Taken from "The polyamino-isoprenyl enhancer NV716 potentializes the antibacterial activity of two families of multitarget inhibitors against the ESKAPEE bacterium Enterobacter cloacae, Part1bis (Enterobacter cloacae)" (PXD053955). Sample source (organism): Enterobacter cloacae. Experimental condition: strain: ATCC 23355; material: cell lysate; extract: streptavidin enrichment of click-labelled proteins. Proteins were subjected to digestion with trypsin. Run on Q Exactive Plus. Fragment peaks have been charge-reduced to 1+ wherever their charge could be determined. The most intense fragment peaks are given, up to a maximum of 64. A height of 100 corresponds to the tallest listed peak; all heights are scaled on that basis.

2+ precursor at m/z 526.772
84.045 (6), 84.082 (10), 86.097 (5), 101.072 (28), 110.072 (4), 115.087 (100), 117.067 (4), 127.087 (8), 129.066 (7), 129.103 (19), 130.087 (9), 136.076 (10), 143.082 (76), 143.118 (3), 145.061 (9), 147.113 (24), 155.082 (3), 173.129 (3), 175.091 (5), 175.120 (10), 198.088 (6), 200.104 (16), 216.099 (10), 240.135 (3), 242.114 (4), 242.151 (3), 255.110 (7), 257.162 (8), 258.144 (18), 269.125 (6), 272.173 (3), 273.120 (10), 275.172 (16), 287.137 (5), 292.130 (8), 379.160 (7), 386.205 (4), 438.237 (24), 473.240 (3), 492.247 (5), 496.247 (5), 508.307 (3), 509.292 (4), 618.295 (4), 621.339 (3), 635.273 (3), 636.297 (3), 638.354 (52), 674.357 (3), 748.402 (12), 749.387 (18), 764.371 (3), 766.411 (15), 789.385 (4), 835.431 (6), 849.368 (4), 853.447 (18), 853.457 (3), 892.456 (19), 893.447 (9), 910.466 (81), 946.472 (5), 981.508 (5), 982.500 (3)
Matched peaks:
y1 147.113
y2 275.172
y3 438.237
y5 638.354
y6 766.411
y7 853.447
y8 910.466
y9 981.508
b2 143.082
b3 200.104
b4 287.137
y1-18 129.103
y1-17 130.087
y2-18 257.162
y2-17 258.144
y6-18 748.402
y6-17 749.387
y7-18 835.431
y8-18 892.456
y8-17 893.447
b4-18 269.125
a2 115.087
internal GS-28 117.067
internal AG 129.066
internal GS 145.061
internal SQ-18 198.088
internal SQ 216.099
internal QL 242.151
internal GSQ-18 255.110
internal GSQ 273.120
internal YQ 292.130
internal SYQ 379.160
internal GSQL 386.205
internal QLSY 492.247
imm(Q-17) 84.045
imm(K-17) 84.082
imm(L/I) 86.097
imm(Q) 101.072
imm(Y) 136.076
Call: AAGSQLSYQK
Chance of being right: 99%
Molecular formula: C45H73N13O16
Intensity explained: 87%
Neutral mass: 1051.529 Da